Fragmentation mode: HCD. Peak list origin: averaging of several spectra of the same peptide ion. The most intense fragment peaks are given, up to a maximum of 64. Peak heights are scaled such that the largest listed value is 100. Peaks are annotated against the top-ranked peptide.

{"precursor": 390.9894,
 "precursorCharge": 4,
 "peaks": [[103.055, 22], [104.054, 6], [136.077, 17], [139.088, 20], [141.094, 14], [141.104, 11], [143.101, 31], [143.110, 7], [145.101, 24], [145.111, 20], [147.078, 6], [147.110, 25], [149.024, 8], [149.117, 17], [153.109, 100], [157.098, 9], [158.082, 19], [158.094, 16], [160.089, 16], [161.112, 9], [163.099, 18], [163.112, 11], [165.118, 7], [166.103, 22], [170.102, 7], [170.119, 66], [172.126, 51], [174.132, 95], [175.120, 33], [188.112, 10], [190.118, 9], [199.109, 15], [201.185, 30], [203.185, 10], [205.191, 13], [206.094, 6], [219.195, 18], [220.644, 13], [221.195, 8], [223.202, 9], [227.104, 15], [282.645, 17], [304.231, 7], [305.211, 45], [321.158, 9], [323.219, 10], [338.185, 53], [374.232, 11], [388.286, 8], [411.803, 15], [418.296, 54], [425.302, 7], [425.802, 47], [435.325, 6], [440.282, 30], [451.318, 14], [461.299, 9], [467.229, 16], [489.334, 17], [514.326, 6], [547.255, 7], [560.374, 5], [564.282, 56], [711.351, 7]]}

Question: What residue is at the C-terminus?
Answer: Arginine, R.

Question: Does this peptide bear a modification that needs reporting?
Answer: Yes, modified as follows: an iTRAQ 8-plex tag on the N-terminus and an iTRAQ 8-plex tag on K2.

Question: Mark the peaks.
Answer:
- imm. Y, 136.08
- y1-NH3, 158.09
- y1, 175.12
- y4++, 282.65
- whole tag, 305.21
- y2-NH3, 321.16
- y2, 338.19
- b1, 418.30
- b2++, 425.80
- y3, 467.23
- y4-NH3, 547.26
- y4, 564.28
- y5, 711.35

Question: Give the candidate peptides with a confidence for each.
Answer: [iTRAQ8plex]-LK[iTRAQ8plex]FPEYR
Probability: 99%
Competing matches: nothing close

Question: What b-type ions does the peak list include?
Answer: b1 and b2.

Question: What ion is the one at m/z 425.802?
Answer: You are looking at b2++ at m/z 425.802, which corresponds to the first 2 residues (LK), charge 2+.

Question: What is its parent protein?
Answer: Formate dehydrogenase-O major subunit (fdoG, P32176), residues 108 to 114.